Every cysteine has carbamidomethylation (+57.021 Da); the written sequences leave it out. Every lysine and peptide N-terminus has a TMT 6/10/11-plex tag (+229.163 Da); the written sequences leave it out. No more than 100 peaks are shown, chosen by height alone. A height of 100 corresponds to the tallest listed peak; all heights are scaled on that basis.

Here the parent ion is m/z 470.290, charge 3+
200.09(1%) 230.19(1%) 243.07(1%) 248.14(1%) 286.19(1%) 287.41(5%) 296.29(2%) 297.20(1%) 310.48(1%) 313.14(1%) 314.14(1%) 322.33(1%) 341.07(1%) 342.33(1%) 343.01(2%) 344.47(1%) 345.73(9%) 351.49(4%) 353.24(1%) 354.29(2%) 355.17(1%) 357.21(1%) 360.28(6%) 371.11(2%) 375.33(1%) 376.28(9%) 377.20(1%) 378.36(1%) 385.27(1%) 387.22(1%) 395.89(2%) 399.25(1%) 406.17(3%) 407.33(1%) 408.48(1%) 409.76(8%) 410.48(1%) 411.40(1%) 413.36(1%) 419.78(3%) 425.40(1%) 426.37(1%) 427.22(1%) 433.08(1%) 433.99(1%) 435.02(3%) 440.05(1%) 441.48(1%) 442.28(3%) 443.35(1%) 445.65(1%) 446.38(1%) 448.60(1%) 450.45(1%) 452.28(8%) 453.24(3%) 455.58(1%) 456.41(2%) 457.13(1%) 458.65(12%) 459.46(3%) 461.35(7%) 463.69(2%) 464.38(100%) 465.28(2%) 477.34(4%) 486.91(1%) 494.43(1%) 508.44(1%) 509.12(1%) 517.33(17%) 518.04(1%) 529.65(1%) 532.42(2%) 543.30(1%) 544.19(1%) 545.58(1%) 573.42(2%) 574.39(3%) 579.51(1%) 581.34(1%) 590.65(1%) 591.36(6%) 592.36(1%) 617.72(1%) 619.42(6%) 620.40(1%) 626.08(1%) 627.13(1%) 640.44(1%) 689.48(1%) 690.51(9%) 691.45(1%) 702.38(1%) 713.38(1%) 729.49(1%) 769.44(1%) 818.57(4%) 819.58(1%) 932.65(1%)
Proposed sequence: LYLAQNTK
Estimated probability: 99%
Modifications: only the fixed ones; Molecular formula: C59[13C]8H111N13[15N]2O17; Theoretical neutral mass: 1407.8491 Da; Intensity explained: 64%; Cleavages seen: 6 of 7; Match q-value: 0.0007; Species: Homo sapiens; Observed mass: 1407.848 Da
Fragment matches: 464.38 prec-H2O(3+), 517.33 b7(2+), 345.73 b4(2+), 690.51 b4, 376.28 y1, 409.76 b5(2+), 452.28 y6(2+), 591.36 y3, 360.28 y4(2+), 619.42 b3, 477.34 y2, 818.57 b5, 574.39 y3-NH3, 296.29 y3(2+), 691.45 b4 13C, 819.58 b5 13C, 377.20 y1 13C, 620.40 b3 13C, 592.36 y3 13C

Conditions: The sample material stems from Homo sapiens. Digestion: trypsin. Precursors were fragmented using CID; instrument: Orbitrap Fusion Lumos. Low-resolution MS/MS; allow 0.5 m/z on fragment masses.